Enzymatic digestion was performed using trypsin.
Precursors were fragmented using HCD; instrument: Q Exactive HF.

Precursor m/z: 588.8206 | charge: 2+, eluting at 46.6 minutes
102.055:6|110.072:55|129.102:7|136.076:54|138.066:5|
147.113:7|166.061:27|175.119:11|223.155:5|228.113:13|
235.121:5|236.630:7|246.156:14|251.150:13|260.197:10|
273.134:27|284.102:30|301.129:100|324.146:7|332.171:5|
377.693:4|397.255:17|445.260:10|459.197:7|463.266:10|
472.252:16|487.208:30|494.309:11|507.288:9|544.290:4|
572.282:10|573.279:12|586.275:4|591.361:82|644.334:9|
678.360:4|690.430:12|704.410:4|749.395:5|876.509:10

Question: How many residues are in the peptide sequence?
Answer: Residue count: 9.

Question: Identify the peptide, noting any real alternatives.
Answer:
1) YHWVPPHLK, high

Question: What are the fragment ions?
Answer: 110.072: imm(H); 129.102: y1-H2O; 136.076: imm(Y); 147.113: y1; 223.155: int. HL-CO; 235.121: int. PH; 251.150: int. HL; 260.197: y2; 273.134: a2; 301.129: b2; 324.146: int. HW; 332.171: int. PPH; 397.255: y3; 487.208: b3; 494.309: y4; 507.288: y8^2; 586.275: b4; 591.361: y5; 690.430: y6; 876.509: y7
Further peaks fit a co-eluting peptide: YTGHIPASEYATPEAR (3+, m/z 588.29): 175.119: y1; 246.156: y2; 459.197: b4; 472.252: y4; 572.282: b5; 644.334: y6